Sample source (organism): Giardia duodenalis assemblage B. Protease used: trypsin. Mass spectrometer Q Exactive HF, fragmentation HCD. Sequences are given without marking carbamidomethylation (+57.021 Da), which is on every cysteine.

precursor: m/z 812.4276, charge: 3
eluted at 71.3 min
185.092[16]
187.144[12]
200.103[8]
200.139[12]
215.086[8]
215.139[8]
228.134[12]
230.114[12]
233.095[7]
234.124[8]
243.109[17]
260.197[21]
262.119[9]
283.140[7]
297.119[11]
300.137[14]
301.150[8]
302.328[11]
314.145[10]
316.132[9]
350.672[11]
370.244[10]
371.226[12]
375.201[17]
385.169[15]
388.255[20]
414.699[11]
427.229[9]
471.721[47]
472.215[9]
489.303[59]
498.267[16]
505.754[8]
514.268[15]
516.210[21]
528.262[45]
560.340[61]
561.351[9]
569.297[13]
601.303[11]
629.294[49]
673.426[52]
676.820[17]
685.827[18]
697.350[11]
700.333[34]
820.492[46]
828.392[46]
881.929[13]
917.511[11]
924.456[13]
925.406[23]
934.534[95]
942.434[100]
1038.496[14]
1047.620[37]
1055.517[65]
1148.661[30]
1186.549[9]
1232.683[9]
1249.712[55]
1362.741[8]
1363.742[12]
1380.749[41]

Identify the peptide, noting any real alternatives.
MPASEIAQNIMTTLNFLATQLK
Assignment confidence: probable, 90%
Other possibilities: PMASEIAQNIMTTLNFLATQLK (unlikely, 10%)
The peaks leave doubt about the order of one residue pair.

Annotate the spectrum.
942.434: b9
934.534: y8
1055.517: b10
560.340: y5
489.303: y4
1249.712: y11
673.426: y6
629.294: b6
820.492: y7
828.392: b8
1380.749: y12
1047.620: y9
700.333: b7
1148.661: y10
925.406: b9-NH3
260.197: y2
516.210: b5
388.255: y3
243.109: internal QN
375.201: internal LNF
385.169: internal PASE
1038.496: b10-NH3
300.137: b3
569.297: internal PASEIA
200.139: internal NI-CO
230.114: internal TQ
228.134: internal NI
187.144: internal TL-CO
1363.742: y12-H2O M+1
371.226: y3-NH3
601.303: a6
917.511: y8-NH3
370.244: y3-H2O
314.145: internal AQN
1186.549: b11
262.119: internal NF
427.229: internal IAQN
1232.683: y11-NH3
234.124: internal NF-CO
215.086: internal MT-H2O
1362.741: y12-H2O
200.103: internal AQ
215.139: internal TL
301.150: internal ATQ
233.095: internal MT
283.140: internal ATQ-H2O

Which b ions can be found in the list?
b3, b5, b6, b7, b8, b9, b10 and b11.

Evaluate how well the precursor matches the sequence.
The error is +0.4 ppm, given a calculated m/z of 812.4273.